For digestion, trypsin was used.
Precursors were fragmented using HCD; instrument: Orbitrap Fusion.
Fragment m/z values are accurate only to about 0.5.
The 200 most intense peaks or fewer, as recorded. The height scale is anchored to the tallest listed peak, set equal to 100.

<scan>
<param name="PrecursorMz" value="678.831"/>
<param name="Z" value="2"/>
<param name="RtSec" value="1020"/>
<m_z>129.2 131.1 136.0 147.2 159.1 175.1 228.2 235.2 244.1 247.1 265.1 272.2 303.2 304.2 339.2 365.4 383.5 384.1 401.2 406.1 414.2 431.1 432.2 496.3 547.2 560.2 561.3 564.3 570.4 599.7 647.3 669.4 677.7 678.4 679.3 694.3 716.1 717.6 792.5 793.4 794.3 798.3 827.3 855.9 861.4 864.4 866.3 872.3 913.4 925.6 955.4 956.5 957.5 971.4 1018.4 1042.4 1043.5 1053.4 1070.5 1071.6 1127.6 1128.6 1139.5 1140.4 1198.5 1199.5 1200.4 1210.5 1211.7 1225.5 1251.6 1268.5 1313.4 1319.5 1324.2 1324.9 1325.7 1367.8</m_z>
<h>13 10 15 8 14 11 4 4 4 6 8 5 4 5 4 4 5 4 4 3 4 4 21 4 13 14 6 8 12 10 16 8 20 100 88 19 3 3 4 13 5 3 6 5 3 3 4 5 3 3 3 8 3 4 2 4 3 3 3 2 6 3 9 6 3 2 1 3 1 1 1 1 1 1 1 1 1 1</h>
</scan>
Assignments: [(129.2, "y1-H2O"), (131.1, "a2"), (136.0, "imm Y"), (147.2, "y1"), (159.1, "b2"), (303.2, "y2"), (384.1, "b5-NH3"), (401.2, "b5"), (414.2, "y3-H2O"), (432.2, "y3"), (547.2, "y4"), (564.3, "b6"), (599.7, "y10^2"), (669.4, "prec-H2O^2"), (694.3, "y5"), (793.4, "y6"), (794.3, "y6 13C"), (956.5, "y7"), (957.5, "y7 13C"), (1053.4, "y8-NH3"), (1070.5, "y8"), (1071.6, "y8 13C"), (1127.6, "y9"), (1128.6, "y9 13C"), (1198.5, "y10"), (1199.5, "y10 13C"), (1210.5, "b11"), (1251.6, "y11-H2O")]
Interpretation: SAAGNYVFN(+0.98)ERK
Confidence: 99%
Modified residues: deamidation on N9 | Monoisotopic mass: 1355.6470 Da | Bond coverage: 10 of 11 | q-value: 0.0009 | Precursor neutral mass: 1355.647 Da | Residues the ladder does not order: S1-A2